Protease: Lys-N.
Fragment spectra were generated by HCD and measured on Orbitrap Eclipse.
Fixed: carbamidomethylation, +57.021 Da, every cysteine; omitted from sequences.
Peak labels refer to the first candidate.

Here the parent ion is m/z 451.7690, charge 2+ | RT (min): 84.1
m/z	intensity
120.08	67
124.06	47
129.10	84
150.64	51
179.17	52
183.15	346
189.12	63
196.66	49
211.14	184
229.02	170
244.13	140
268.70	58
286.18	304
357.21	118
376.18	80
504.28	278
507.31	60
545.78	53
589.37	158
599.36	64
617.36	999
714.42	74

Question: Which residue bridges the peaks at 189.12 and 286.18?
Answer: A difference of 97.06 is observed; it matches proline (P), residue mass 97.05.

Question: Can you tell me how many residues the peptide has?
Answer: Peptide length = 8 residues.

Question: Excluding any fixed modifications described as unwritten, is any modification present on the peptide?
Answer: No, none to report.

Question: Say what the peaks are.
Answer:
617.36 → b5
183.15 → int(IP-CO)
286.18 → y3
504.28 → b4
211.14 → int(IP)
589.37 → a5
244.13 → b2
376.18 → int(DFL)
714.42 → b6
120.08 → immonium F
599.36 → b5-H2O
189.12 → y2

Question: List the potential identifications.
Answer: KDFLIPIG
ID confidence: near certain
Other contenders: n/a

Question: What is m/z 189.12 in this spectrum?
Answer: The peak at m/z 189.12 is the ion y2, which here means the last 2 residues (IG), charge 1+.

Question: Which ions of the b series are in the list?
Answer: b2, b4, b5 and b6.

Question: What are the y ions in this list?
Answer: y2 and y3.

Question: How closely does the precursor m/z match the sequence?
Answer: The expected m/z is 451.7709, making the error -4.3 ppm.